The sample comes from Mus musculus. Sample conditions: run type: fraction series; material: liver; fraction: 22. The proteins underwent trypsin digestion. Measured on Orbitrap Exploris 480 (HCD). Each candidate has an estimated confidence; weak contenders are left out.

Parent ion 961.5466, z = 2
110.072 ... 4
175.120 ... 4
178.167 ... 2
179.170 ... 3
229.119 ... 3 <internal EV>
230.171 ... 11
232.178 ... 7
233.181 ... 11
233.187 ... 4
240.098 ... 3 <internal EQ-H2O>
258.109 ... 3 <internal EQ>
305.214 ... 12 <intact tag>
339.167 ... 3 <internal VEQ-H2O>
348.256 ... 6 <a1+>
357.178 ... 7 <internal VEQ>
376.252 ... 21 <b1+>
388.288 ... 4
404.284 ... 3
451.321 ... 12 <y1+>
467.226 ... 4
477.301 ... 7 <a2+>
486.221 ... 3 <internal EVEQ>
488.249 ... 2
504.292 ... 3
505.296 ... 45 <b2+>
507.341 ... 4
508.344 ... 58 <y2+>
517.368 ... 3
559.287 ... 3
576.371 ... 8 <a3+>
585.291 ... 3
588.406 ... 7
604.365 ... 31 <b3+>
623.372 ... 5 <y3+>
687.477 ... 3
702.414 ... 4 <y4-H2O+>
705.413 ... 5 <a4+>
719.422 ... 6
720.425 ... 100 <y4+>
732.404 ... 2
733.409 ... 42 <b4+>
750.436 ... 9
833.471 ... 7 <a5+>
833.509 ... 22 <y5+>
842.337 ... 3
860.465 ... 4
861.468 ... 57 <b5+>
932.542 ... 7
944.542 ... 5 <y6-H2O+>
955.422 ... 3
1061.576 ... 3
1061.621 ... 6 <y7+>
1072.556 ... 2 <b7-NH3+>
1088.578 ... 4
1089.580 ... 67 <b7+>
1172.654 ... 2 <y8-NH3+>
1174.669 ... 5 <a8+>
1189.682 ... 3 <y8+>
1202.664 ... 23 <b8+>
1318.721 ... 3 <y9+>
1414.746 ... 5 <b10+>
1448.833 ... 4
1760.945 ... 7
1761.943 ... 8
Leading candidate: [TMTpro]-AEVEQVELPDGK[TMTpro], 99%
Modifications: a TMTpro tag on the N-terminus and a TMTpro tag on K12; Chemical formula: C72[13C]14H142N16[15N]4O28; Theoretical neutral mass: 1921.0654 Da; Backbone bonds with an ion: 10 of 11; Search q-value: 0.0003; Protein: RNA-binding protein 28 (Rbm28, Q8CGC6); Organism: Mus musculus; Order not fixed by the main ion series: V6-E7